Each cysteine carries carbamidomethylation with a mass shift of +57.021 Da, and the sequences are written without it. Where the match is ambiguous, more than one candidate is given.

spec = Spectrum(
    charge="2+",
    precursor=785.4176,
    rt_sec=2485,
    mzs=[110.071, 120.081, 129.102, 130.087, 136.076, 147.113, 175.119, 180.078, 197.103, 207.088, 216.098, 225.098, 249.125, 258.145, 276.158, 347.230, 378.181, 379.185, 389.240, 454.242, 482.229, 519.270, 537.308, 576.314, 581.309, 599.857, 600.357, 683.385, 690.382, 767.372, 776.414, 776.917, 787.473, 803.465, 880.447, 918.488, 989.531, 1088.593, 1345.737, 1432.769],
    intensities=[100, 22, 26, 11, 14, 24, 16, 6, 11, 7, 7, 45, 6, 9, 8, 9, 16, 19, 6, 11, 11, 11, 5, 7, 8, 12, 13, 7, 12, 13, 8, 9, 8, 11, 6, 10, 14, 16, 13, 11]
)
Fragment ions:
* 147.113 = y1
* 347.230 = y3
* 690.382 = y6
* 803.465 = y7
* 918.488 = y8
* 989.531 = y9
* 1088.593 = y10
* 1345.737 = y13
* 1432.769 = y14
* 225.098 = b2
* 581.309 = b6
* 767.372 = b8
* 880.447 = b9
* 129.102 = y1-H2O
* 130.087 = y1-NH3
* 207.088 = b2-H2O
* 197.103 = a2
* 776.414 = parent-H2O++
* 216.098 = internal SQ
* 258.145 = internal SGI
* 110.071 = imm H
* 776.917 = parent-H2O++ iso1
Hits: {"HSSGIVADLSQQSLK": "99%"}
Molecular formula: C66H112N20O24; Monoisotopic mass: 1568.8158 Da; Error: +3.1 ppm; Bond coverage: 9 of 14; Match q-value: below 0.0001; From protein: Protein phosphatase 1 regulatory subunit 7 (PPP1R7, A0A5F9CW11); Protein positions: 21-35; Protein's organism: Oryctolagus cuniculus; Precursor neutral mass: 1568.821 Da; Stretches of unproven order: S3-I5, S10-Q12, S13-L14

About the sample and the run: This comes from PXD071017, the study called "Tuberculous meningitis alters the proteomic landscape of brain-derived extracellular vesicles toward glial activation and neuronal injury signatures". The sample was prepared from Oryctolagus cuniculus. The sample: material: brain-derived extracellular vesicles. Protein digestion was performed with trypsin. Instrument: Orbitrap Exploris 240.